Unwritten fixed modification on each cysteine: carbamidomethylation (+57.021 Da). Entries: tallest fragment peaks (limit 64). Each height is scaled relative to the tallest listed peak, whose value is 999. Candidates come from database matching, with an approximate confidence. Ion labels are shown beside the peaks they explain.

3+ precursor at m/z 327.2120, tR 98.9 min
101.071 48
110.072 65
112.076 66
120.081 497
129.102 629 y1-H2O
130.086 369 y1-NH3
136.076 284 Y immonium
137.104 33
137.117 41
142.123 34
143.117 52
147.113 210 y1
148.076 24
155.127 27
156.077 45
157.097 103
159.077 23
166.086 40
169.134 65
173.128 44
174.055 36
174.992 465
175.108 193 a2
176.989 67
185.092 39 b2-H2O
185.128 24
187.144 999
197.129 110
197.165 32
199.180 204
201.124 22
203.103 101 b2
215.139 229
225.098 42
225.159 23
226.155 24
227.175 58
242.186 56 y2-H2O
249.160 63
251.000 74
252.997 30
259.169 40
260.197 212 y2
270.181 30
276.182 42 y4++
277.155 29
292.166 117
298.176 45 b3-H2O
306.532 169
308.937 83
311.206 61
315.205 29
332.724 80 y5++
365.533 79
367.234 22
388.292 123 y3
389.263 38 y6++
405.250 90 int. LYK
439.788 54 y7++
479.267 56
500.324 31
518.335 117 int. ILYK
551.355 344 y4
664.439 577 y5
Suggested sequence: TTILYKLK [90%] or TTLLYKLK [10%]
Formula: C47H82N10O12 | Theoretical neutral mass: 978.6114 Da | Explained intensity: 45% | Bonds covered: 7 of 7

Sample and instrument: The origin of the sample is Homo sapiens. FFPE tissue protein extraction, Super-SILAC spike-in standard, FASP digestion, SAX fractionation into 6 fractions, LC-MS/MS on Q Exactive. The sample: material: prostate tissue (FFPE); method: Super-SILAC spike-in, Q Exactive; extract: whole cell protein extract, FASP, SAX fractionated. Proteins were subjected to digestion with trypsin. These are HCD spectra.